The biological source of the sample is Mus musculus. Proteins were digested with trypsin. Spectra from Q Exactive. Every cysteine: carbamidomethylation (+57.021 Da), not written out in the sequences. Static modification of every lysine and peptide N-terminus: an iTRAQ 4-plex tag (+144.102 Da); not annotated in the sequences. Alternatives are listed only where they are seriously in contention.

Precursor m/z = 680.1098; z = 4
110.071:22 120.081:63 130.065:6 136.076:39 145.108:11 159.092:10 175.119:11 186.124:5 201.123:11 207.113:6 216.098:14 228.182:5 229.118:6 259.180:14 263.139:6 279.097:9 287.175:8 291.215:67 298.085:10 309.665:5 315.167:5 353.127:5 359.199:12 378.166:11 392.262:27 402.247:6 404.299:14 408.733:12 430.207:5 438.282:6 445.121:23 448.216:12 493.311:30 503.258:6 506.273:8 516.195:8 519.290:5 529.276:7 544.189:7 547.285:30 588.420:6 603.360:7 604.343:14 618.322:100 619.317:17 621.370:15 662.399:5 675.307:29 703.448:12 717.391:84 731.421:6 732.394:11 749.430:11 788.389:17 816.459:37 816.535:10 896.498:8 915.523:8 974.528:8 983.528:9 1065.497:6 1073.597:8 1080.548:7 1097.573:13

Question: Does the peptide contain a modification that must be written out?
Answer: No.

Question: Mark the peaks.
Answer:
  618.322 b5
  717.391 b6
  291.215 y1
  120.081 immonium F
  136.076 immonium Y
  816.459 b7
  493.311 y3
  547.285 b4
  392.262 y2
  621.370 y4
  604.343 y4-NH3
  216.098 internal TN
  1097.573 y8
  448.216 b3
  749.430 y5
  145.108 intact tag
  201.123 internal TV
  378.166 internal VYD
  279.097 internal YD
  983.528 y7
  915.523 b8
  896.498 y6
  529.276 b4-H2O
  603.360 y4-H2O
  1080.548 y8-NH3
  263.139 internal VY
  229.118 internal DI
  731.421 y5-H2O
  430.207 b3-H2O
  315.167 internal TNV
  519.290 a4

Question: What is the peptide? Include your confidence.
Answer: DSTVAVVVYDITNVNSFQQTTK
Probability correct: 0.99
Also possible: n/a

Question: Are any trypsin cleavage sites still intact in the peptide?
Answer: None.